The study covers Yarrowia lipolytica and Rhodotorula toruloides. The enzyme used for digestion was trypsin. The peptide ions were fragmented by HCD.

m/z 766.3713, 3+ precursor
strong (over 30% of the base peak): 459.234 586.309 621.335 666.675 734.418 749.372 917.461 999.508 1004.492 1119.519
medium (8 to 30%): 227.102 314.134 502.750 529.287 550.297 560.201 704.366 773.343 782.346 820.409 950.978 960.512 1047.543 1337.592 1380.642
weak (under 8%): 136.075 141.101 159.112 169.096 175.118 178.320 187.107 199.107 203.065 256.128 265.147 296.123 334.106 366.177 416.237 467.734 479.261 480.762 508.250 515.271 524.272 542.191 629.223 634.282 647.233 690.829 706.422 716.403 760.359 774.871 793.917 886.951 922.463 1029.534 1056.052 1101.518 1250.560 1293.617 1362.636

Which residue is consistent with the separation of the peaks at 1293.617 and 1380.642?
Gap 87.025: serine (S), residue mass 87.032.

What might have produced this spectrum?
LDHLAALPESMDSPAYGPWAR
Estimated probability: 99%
Competing matches: none found

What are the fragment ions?
136.075: Y immonium; 141.101: internal-PA-CO; 169.096: internal-PA; 175.118: y1; 199.107: internal-PE-CO; 203.065: internal-DS; 227.102: internal-PE; 256.128: internal-SPA; 265.147: y4^2; 296.123: internal-PES-H2O; 314.134: internal-PES; 334.106: internal-SMD; 366.177: b3; 416.237: b8^2; 459.234: y8^2; 479.261: b4; 480.762: b9^2; 502.750: y9^2; 515.271: b10-H2O^2; 524.272: b10^2; 529.287: y4; 550.297: b5; 560.201: internal-PESMD; 586.309: y5; 621.335: b6; 647.233: internal-PESMDS; 690.829: b13^2; 706.422: a7; 716.403: b7-H2O; 734.418: b7; 749.372: y6; 773.343: y14-H2O^2; 774.871: b15^2; 782.346: y14^2; 820.409: y7; 917.461: y8; 960.512: b9; 1004.492: y9; 1029.534: b10-H2O; 1047.543: b10; 1101.518: y10-H2O; 1119.519: y10; 1250.560: y11; 1293.617: b12; 1337.592: y12; 1362.636: b13-H2O; 1380.642: b13

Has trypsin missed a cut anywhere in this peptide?
Zero missed sites.